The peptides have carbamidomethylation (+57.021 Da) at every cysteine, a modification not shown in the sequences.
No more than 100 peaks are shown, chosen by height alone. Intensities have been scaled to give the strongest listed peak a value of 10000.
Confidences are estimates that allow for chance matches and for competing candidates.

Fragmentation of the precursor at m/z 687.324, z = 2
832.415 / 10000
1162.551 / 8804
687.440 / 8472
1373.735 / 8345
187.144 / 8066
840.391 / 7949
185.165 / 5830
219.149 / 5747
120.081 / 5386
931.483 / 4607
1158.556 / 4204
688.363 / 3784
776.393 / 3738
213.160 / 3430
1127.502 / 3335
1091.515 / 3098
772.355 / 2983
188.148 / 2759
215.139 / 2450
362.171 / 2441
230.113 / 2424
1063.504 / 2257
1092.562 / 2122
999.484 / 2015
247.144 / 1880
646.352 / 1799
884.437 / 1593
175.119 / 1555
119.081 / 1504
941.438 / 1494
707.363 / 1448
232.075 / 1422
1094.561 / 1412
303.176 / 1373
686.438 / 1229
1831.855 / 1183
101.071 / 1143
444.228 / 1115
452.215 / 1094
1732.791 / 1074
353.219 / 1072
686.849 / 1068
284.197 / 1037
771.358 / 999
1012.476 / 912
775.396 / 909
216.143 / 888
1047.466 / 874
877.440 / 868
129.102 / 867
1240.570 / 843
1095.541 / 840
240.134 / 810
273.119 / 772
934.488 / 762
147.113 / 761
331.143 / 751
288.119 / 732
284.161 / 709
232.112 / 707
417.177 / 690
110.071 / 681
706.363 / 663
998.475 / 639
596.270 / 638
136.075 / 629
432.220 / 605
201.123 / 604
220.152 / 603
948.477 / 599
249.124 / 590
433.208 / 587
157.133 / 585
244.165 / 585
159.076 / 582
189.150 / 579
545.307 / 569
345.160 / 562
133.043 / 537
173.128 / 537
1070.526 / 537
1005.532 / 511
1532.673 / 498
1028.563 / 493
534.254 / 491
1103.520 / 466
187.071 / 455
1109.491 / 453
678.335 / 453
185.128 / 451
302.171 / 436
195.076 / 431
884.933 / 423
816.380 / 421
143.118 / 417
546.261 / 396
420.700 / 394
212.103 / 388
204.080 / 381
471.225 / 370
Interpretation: FVDATPFSNTM(+15.99)K (confident)
Chemical formula: C61H92N14O20S | Intensity explained: 24% | Cleavages seen: 6 of 11
Ions assigned: 840.391 (y7); 219.149 (a2); 120.081 (imm F); 776.393 (y7-CH4SO); 1127.502 (y10); 362.171 (b3); 1063.504 (y10-CH4SO); 247.144 (b2); 941.438 (y8); 1012.476 (y9); 877.440 (y8-CH4SO); 129.102 (y1-H2O); 147.113 (y1); 288.119 (int(DAT)); 596.270 (y5); 220.152 (a2 isotope); 948.477 (y9-CH4SO); 433.208 (b4); 534.254 (b5); 1109.491 (y10-H2O); 420.700 (y7²⁺); 471.225 (y8²⁺)

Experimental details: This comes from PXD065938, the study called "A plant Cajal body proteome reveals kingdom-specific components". The origin of the sample is Nicotiana benthamiana. Experimental condition: material: leaf nuclear fractions and isolated Cajal bodies; extract: fluorescence-activated sorted nuclei and particles, crosslink reversed; method: label-free, Orbitrap Exploris 480, top20 HCD; pooled peak list. Proteolysis: trypsin. Processing: isotope clusters collapsed and converted to charge 1; other peaks left as measured.